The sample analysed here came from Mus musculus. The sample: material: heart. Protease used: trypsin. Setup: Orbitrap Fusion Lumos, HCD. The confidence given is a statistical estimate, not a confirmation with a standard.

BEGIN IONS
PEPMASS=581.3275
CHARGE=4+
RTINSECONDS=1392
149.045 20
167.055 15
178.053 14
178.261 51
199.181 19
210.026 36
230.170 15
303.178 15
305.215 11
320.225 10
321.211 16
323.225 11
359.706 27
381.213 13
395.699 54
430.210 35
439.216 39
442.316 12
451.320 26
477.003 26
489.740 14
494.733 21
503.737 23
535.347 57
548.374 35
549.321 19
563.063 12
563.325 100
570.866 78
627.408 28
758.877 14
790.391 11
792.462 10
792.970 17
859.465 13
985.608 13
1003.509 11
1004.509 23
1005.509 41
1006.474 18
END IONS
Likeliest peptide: [+304.2071]-TAM[+15.9949]DNSEIAGEK[+304.2071]K[+304.2071]
Estimated confidence: very strong
Next best: -
Monoisotopic mass: 2321.2718 Da; Mass error: +3.9 ppm; Share of listed intensity explained: 23%; Cleavages seen: 6 of 12; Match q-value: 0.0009; Order not fixed by the main ion series: T1-D4, N5-E7, G10-E11
Ion assignments:
- 305.215: tag ion
- 442.316: y2(2+)
- 451.320: y1
- 535.347: y4(2+)
- 570.866: y5(2+)
- 627.408: y6(2+)
- 792.462: y9(2+)
- 792.970: y9(2+) iso1